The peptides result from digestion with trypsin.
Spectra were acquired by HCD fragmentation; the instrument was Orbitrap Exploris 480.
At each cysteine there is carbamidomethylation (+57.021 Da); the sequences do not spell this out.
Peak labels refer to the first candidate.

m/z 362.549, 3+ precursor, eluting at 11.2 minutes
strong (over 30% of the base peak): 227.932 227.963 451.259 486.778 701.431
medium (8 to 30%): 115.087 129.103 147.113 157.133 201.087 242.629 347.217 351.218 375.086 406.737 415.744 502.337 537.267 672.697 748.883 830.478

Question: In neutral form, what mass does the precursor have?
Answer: The calculation (m/z − 1.00728) × 3 returns 1084.625 Da.

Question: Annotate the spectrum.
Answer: y1-H2O 129.103 | y1 147.113 | a2 157.133 | internal-AE 201.087 | y6++ 351.218 | y7-H2O++ 406.737 | y7++ 415.744 | y8++ 451.259 | y9++ 486.778 | y4 502.337 | y6 701.431 | y7 830.478

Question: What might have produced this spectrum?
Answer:
#1 LAAEAQKQVK - 99%